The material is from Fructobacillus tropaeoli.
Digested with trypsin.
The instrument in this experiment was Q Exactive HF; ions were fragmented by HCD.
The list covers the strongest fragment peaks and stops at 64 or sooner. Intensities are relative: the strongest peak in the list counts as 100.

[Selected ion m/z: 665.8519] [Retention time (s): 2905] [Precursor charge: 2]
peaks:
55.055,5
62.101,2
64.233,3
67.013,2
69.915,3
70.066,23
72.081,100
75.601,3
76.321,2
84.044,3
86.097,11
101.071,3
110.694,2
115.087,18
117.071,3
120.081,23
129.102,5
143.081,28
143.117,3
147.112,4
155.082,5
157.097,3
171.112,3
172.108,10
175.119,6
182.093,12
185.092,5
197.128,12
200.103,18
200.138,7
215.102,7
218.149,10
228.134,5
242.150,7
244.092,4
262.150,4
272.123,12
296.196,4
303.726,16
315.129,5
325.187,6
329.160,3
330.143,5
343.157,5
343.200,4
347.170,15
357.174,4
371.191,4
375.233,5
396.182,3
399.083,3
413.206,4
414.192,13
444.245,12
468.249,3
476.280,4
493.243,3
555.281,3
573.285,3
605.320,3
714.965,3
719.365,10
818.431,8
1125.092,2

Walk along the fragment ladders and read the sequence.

Precursor neutral mass is 1329.689 Da (m/z 665.8519, charge state 2+).

y series, read from the C-terminus, beginning at water plus a proton (19.018):
y1 175.119: +156.101 = R
y2 262.150: +87.031 = S
y3 375.233: +113.083 = L/I
y4 476.280: +101.047 = T
y5 605.320: +129.040 = E
y6 719.365: +114.045 = N
y7 818.431: +99.066 = V
Difference between MH+ and the last y ion: 512.27 = a gap that this step does not resolve

b ladder (N-terminus first), start = proton (1.007):
b2 143.081: +142.074 = possibly A + A
b3 242.150: +99.069 = V
b4 357.174: +115.024 = D
b5 414.192: +57.018 = G

Given the precursor mass, the b ion at 414.192 and the y ion at 818.431 break bonds that are 99.08 apart: V

The steps fix {142.074}VDGVVNETLSR, where a mass stands for residues that they leave open. L stands for leucine or isoleucine, which have the same mass.

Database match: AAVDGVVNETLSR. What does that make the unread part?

Gap 142.074 -> AA (142.074)
Calculated mass 1329.689 Da; observed 1329.689 Da.

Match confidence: 0.99
Explained peaks: 72.081 -> imm. V, 84.044 -> imm. E-H2O, 86.097 -> imm. L/I, 115.087 -> a2, 129.102 -> GV-CO internal, 143.081 -> b2, 143.117 -> AV-CO internal, 157.097 -> GV internal, 171.112 -> AV internal, 175.119 -> y1, 215.102 -> VD internal, 242.150 -> b3, 244.092 -> NE internal, 262.150 -> y2, 272.123 -> VDG internal, 343.157 -> VNE internal, 357.174 -> b4, 371.191 -> VDGV internal, 375.233 -> y3, 396.182 -> b5-H2O, 414.192 -> b5, 476.280 -> y4, 605.320 -> y5, 719.365 -> y6, 818.431 -> y7